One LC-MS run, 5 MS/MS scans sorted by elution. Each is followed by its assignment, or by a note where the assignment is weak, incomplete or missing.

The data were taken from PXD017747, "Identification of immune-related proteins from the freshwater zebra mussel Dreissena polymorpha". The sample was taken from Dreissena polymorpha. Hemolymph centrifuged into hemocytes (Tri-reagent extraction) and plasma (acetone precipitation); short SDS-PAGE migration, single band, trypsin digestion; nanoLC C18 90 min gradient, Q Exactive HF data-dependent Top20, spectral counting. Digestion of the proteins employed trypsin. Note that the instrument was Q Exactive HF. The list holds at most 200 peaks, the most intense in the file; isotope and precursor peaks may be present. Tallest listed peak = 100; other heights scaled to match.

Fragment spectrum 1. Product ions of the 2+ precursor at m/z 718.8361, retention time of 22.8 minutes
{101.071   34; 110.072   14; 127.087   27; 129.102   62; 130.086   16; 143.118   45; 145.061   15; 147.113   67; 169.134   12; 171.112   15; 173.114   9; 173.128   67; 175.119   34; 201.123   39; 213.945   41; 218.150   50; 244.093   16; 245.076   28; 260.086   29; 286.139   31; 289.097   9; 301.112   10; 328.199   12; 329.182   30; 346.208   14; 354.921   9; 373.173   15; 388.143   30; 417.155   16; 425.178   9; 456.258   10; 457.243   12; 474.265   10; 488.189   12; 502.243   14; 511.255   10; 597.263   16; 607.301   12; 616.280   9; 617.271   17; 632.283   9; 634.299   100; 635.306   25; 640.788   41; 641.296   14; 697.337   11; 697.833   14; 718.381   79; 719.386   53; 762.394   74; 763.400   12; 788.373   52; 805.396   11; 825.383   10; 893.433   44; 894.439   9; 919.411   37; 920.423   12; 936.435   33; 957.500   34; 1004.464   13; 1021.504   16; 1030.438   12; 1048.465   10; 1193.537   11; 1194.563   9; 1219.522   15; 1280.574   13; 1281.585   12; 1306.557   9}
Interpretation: unidentified

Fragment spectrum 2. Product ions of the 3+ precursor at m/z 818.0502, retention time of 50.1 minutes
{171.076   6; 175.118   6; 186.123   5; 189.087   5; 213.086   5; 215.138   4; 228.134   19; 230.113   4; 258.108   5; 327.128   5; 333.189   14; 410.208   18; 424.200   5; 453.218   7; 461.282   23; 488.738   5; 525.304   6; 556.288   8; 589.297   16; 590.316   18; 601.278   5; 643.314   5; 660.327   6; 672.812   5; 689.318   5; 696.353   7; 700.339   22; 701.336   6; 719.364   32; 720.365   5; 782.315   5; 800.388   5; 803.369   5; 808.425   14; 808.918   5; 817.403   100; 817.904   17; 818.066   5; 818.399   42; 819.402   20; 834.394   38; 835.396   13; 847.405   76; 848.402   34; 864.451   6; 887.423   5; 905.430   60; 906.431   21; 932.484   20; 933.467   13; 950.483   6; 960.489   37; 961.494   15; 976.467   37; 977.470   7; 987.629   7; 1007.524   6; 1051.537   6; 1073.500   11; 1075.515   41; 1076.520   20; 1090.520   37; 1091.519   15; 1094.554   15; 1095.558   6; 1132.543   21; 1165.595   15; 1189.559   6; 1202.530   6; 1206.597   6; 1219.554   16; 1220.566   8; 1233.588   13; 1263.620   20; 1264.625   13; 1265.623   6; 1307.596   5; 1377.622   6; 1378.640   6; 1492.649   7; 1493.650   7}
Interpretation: unknown

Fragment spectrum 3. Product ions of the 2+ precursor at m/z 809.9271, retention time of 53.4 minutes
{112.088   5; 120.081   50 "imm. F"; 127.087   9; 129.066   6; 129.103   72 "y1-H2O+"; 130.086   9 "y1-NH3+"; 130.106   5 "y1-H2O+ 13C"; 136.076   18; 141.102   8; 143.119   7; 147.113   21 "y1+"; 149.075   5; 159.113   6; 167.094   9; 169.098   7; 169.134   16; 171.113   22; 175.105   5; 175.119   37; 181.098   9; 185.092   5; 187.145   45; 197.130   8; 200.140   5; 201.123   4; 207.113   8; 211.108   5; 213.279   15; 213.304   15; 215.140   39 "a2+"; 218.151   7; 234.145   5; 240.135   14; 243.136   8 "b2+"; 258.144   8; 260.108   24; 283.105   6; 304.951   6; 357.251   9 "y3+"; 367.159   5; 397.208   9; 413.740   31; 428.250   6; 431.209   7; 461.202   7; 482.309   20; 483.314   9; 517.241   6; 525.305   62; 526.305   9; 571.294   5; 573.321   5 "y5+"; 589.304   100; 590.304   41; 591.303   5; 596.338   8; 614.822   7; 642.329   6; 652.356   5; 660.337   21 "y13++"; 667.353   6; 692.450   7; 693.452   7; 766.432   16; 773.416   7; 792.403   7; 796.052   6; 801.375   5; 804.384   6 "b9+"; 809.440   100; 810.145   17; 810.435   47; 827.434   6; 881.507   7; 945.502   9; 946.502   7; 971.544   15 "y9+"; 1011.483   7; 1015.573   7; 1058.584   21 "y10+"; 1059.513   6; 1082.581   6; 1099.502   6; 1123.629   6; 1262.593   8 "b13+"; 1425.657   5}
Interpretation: LEGGGFSGVAK[+43.0058]SEPLK
Probability correct: 0.40
Alternative assignments: something unlisted, 0.60

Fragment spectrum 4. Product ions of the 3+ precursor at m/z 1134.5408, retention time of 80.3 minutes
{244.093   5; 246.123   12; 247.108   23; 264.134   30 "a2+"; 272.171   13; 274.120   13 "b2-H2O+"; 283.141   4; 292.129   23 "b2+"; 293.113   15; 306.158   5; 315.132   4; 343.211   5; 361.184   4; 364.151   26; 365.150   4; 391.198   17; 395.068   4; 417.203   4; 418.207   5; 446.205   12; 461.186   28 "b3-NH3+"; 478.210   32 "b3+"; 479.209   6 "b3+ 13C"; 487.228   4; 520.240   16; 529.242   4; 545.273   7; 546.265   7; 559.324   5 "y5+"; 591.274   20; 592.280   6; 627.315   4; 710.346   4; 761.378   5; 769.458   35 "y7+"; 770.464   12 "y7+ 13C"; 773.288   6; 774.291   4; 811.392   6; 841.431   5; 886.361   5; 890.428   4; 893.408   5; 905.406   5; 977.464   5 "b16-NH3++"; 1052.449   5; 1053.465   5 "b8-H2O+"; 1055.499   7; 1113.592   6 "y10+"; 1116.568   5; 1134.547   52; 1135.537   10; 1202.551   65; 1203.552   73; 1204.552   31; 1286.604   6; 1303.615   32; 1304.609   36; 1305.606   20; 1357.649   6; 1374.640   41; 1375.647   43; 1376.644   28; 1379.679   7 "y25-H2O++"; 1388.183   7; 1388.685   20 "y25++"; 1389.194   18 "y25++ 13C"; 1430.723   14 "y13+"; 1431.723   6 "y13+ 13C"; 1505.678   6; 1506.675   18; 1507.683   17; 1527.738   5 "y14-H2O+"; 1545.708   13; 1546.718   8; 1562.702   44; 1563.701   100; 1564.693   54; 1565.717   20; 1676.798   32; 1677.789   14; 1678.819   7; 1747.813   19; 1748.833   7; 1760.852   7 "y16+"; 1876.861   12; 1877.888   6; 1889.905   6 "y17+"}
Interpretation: QYWFPAN[+0.9840]YVVELESKDESTENTPLGNLQK picked at isotope +1
Probability correct: 0.70
Alternative assignments: QYWFPANYVVELESKDESTENTPLGNLQK picked at isotope +2, 0.20
The extra dalton could be deamidation or an isotope peak.
Taxon: Dreissena polymorpha

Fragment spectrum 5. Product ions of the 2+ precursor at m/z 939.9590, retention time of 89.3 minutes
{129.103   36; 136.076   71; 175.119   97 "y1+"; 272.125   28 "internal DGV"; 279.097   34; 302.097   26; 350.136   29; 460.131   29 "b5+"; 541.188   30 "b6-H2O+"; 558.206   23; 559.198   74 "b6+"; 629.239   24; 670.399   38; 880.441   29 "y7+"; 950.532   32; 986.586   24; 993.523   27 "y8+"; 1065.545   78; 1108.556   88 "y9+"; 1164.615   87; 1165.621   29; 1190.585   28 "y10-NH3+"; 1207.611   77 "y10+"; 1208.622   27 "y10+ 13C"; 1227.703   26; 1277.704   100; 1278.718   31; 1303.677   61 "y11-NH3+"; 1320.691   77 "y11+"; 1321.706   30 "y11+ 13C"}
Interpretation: DGDDGVIVDIANK[+43.0058]MFAR
Probability correct: 0.30
Alternative assignments: something unlisted, 0.70